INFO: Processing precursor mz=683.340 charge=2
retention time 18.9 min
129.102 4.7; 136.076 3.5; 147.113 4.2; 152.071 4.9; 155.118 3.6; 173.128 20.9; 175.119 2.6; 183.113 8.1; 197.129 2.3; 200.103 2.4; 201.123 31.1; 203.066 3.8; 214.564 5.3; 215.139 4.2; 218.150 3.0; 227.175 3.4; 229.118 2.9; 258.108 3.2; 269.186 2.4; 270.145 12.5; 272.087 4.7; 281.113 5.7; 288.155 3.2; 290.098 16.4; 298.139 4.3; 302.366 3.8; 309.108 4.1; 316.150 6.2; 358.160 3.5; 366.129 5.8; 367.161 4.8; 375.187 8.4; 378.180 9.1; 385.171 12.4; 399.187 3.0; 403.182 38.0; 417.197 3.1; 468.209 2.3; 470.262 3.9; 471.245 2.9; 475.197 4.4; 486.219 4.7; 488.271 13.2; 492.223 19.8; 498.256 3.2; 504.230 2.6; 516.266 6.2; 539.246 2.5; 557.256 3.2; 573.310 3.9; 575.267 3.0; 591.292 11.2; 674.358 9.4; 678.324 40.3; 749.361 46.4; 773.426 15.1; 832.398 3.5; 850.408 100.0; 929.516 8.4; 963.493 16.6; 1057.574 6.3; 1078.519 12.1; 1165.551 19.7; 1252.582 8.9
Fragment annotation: y1-H2O (129.102), y1 (147.113), a2 (173.128), b2-H2O (183.113), internal IT-H2O (197.129), b2 (201.123), internal SD (203.066), internal IT (215.139), y2 (218.150), internal DI (229.118), b3-H2O (270.145), internal SSD-H2O (272.087), b3 (288.155), internal SSD (290.098), internal SDI-H2O (298.139), internal SDI (316.150), y7++ (375.187), y3 (378.180), b4-H2O (385.171), b4 (403.182), y8-NH3++ (417.197), y4-NH3 (475.197), a5 (488.271), y4 (492.223), b5-H2O (498.256), b5 (516.266), y5 (591.292), y6 (678.324), y7 (749.361), y8-H2O (832.398), y8 (850.408), y9 (963.493), y10 (1078.519), y11 (1165.551), y12 (1252.582)
ID: LSSDITASVNC(+57.02)AK
Estimated confidence: 99%
Formula: C55H96N16O22S | Theoretical neutral mass: 1364.6606 Da | Intensity explained: 80% | Bonds covered: 12 of 12 | From protein: Lysozyme C (LYZ, P00698) | Peptide ends: one end was not made by the enzyme | Residues the ladder does not order: none

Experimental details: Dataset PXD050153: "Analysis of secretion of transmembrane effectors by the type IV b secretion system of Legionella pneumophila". organism=Legionella pneumophila. The peptides result from digestion with trypsin. These are HCD spectra acquired on Q Exactive.